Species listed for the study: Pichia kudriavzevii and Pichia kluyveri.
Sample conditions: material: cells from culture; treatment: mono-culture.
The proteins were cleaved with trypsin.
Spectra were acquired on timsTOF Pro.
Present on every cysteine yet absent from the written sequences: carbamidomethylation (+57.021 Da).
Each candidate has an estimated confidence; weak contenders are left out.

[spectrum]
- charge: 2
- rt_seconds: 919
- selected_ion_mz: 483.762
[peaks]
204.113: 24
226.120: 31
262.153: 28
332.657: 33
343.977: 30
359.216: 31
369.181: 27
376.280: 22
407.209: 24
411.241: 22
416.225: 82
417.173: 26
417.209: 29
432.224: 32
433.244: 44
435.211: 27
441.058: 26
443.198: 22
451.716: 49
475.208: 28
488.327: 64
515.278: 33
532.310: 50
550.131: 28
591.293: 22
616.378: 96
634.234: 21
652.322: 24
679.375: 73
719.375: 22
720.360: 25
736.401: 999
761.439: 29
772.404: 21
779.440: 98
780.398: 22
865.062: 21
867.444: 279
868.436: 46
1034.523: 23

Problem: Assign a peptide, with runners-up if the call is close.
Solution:
- VMGFVQGTK, 99%

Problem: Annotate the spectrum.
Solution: 432.224: int(GFVQ), 433.244: y4, 435.211: b4, 515.278: y5-NH3, 532.310: y5, 679.375: y6, 719.375: y7-NH3, 736.401: y7, 867.444: y8

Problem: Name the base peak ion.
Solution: The ion at m/z 736.401 is y7, corresponding to the last 7 residues (GFVQGTK), charge 1+.

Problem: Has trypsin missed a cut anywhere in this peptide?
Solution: Zero missed sites.

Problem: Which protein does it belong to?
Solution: Mannan endo-1,6-alpha-mannosidase (BOH78_4436, A0A099P8T8, Pichia kudriavzevii), residues 275 to 283.